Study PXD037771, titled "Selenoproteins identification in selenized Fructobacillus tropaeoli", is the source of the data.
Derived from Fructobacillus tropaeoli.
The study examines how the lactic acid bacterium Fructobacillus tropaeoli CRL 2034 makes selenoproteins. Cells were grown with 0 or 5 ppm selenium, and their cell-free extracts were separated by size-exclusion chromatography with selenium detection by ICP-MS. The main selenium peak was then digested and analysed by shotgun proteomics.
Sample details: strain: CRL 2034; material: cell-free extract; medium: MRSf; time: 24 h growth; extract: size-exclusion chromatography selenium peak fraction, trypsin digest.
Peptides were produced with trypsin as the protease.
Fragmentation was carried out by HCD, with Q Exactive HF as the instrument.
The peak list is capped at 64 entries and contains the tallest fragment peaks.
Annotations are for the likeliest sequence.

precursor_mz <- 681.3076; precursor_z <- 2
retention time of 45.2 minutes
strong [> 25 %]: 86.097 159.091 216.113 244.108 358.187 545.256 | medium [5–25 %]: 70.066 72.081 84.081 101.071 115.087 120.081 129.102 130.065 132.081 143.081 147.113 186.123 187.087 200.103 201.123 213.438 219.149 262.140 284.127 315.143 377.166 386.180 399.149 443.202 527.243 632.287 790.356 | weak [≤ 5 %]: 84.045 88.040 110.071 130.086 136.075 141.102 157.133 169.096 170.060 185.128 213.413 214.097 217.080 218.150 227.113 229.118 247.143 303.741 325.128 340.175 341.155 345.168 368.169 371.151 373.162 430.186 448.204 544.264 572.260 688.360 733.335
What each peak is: 147.11 [y1 +K] | 262.14 [y2 +D] | 377.17 [y3 +D] | 448.20 [y4 +A] | 545.26 [y5 +P] | 632.29 [y6 +S] | 733.34 [y7 +T] | 790.36 [y8 +G] | 143.08 [b2 +AA] | 200.10 [b3 +G] | 386.18 [b4 +W] | 572.26 [b5 +W] | 129.10 [y1-H2O] | 130.09 [y1-NH3] | 527.24 [y5-H2O] | 368.17 [b4-H2O] | 115.09 [a2] | 358.19 [a4] | 544.26 [a5] | 141.10 [PA-CO internal] | 169.10 [PA internal] | 216.11 [GW-CO internal] | 244.11 [GW internal] | 315.14 [AGW internal] | 345.17 [WW-CO internal] | 373.16 [WW internal] | 399.15 [PADD internal] | 430.19 [GWW internal] | 70.07 [immonium P] | 84.08 [immonium K-NH3] | 88.04 [immonium D] | 159.09 [immonium W]
Best hit: AAGWWGTSPADDK 99%
Mods: none; Molecular formula: C61H84N16O20; Precursor error: -3.0 ppm; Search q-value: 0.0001